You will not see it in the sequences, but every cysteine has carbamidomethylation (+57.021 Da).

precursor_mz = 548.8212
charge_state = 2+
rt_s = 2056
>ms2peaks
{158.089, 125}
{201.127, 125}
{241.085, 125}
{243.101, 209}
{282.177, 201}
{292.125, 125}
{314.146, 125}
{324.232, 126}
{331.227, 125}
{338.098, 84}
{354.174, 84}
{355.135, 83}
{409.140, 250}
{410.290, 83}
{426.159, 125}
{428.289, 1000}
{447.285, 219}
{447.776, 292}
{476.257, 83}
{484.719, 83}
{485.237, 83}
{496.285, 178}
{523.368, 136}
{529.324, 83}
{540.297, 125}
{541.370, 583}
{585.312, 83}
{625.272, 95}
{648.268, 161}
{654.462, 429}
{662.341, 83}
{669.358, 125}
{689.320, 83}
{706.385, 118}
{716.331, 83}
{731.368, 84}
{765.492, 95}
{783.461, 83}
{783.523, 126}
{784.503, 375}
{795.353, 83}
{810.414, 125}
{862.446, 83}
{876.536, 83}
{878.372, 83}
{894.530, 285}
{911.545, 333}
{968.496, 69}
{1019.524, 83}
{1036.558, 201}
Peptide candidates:
1) ANQEILPIAK, probability 0.99
Modifications: none | Precursor mass error: -0.9 ppm | Bonds covered: 5 of 9 | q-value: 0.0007 | Precursor neutral mass: 1095.628 Da
Fragment matches: y2-NH3 = 201.127; b3 = 314.146; internal ILP = 324.232; b4-NH3 = 426.159; y4 = 428.289; y8-H2O^2 = 447.285; y8-NH3^2 = 447.776; internal NQEI = 485.237; y5 = 541.370; y6 = 654.462; b6 = 669.358; y7-H2O = 765.492; y8-NH3 = 894.530; y8 = 911.545

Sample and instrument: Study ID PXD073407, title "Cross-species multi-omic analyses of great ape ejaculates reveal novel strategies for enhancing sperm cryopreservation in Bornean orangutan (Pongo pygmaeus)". Species listed for the study: Pan troglodytes and Pongo pygmaeus. Protein digestion was performed with trypsin. Data acquired on Orbitrap Fusion.